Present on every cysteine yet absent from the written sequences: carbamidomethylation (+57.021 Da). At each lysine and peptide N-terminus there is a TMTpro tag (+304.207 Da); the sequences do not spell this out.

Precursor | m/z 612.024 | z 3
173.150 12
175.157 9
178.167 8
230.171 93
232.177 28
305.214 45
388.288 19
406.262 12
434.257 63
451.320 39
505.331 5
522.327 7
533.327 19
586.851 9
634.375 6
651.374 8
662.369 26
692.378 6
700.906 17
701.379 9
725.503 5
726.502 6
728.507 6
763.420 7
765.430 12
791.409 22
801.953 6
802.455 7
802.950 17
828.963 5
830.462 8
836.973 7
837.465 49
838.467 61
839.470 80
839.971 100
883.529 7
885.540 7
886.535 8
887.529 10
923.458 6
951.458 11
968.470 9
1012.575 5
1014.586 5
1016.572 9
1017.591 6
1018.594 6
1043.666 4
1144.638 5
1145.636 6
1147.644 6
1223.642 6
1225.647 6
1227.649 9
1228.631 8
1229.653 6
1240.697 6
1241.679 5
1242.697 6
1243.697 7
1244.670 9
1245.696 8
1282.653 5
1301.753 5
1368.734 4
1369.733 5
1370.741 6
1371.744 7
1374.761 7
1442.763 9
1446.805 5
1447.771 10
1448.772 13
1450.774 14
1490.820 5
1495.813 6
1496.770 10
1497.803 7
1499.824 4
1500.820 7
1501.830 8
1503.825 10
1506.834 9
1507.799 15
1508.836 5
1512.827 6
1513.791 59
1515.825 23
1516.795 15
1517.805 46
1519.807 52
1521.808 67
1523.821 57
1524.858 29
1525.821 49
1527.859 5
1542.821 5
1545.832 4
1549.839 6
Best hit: EVEECKK, 0.99
Theoretical neutral mass: 1833.0488 Da
Backbone bonds with an ion: 5 of 6
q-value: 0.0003
Precursor neutral mass: 1833.050 Da
Fragment assignments:
* 305.21 = cleaved tag
* 406.26 = a1
* 434.26 = b1
* 451.32 = y1
* 505.33 = a2
* 522.33 = y3++
* 533.33 = b2
* 586.85 = y4++
* 634.38 = a3
* 651.37 = y5++
* 662.37 = b3
* 692.38 = b6++
* 700.91 = y6++
* 763.42 = a4
* 791.41 = b4
* 1043.67 = y3
* 1301.75 = y5

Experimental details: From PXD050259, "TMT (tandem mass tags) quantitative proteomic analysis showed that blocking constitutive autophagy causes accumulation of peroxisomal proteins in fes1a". Species: Arabidopsis thaliana. Recorded for this sample: material: seedlings; medium: MS solid medium. The sample was digested using trypsin. Which instrument and fragmentation? Q Exactive HF and HCD.